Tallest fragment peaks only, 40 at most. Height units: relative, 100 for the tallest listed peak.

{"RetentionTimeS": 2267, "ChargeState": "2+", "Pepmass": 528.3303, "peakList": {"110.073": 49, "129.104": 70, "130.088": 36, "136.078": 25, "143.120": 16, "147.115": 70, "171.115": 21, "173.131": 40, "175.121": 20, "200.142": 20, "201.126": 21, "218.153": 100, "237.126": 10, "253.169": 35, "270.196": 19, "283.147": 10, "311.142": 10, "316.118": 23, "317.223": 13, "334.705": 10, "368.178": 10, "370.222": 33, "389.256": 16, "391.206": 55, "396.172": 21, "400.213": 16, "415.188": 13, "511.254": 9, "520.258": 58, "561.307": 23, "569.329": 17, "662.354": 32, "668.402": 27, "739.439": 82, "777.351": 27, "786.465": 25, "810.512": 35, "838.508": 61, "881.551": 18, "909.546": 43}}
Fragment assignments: y1 = 147.115, y2 = 218.153, y3 = 317.223, y8 = 786.465, b2 = 270.196, b5 = 569.329, b6 = 668.402, b6 2+ = 334.705, b7 = 739.439, b7 2+ = 370.222, b8 = 838.508, b9 = 909.546, y1-H2O = 129.104, y1-NH3 = 130.088, y2-H2O = 200.142, y2-NH3 = 201.126, b2-NH3 = 253.169, a8 = 810.512, a9 = 881.551, int. VA-CO = 143.120, int. VA = 171.115
Top candidate: LRPAMVAVAK (prob. 0.99)
Formula: C47H86N14O11S
Calculated mass: 1054.6321 Da
Mass error: +13.2 ppm
Cleavages seen: 6 of 9

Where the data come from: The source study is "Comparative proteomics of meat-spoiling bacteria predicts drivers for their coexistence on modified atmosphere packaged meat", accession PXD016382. Sample conditions: material: bacterial cells; medium: meat simulation medium; time: exponential growth phase. Digestion: trypsin. MS instrument: Q Exactive HF-X | fragmentation: HCD.